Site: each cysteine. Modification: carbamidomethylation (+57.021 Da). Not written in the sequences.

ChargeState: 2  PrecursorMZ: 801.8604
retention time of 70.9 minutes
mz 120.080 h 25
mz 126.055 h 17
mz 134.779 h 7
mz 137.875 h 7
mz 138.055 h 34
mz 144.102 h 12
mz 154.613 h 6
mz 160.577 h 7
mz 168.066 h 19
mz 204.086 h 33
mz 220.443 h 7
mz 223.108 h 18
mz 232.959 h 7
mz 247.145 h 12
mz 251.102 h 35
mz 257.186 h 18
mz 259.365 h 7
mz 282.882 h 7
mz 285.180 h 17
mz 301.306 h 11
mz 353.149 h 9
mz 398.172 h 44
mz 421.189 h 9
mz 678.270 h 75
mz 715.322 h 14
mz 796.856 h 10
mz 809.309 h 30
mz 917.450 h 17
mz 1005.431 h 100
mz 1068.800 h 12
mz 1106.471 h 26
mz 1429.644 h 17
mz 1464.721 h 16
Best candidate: SYFVTPVMPCNCK
Estimated confidence: 99%
Other candidates: nothing close
Elemental formula: C70H107N17O20S3; Precursor mass error: +1.4 ppm; Intensity explained: 55%; Protein match: Apamin (P01500); Location: 19-31; Residues whose order the peaks leave open: S1-Y2, P6-V7, P9-C10, N11-K13
Explained peaks:
mz 120.080 h 25 label Imm-F
mz 126.055 h 17 label ?
mz 134.779 h 7 label ?
mz 137.875 h 7 label ?
mz 138.055 h 34 label ?
mz 144.102 h 12 label ?
mz 154.613 h 6 label ?
mz 160.577 h 7 label ?
mz 168.066 h 19 label ?
mz 204.086 h 33 label ?
mz 220.443 h 7 label ?
mz 223.108 h 18 label a2
mz 232.959 h 7 label ?
mz 247.145 h 12 label internal-FV
mz 251.102 h 35 label b2
mz 257.186 h 18 label ?
mz 259.365 h 7 label ?
mz 282.882 h 7 label ?
mz 285.180 h 17 label ?
mz 301.306 h 11 label ?
mz 353.149 h 9 label ?
mz 398.172 h 44 label b3
mz 421.189 h 9 label y3
mz 678.270 h 75 label y5
mz 715.322 h 14 label ?
mz 796.856 h 10 label ?
mz 809.309 h 30 label y6
mz 917.450 h 17 label ?
mz 1005.431 h 100 label y8
mz 1068.800 h 12 label ?
mz 1106.471 h 26 label y9
mz 1429.644 h 17 label ?
mz 1464.721 h 16 label ?

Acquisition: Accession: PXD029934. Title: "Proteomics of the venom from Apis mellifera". The specimen is from Apis mellifera. Recorded for this sample: material: crude venom. Protein digestion was performed with trypsin. Recorded on Q Exactive HF-X.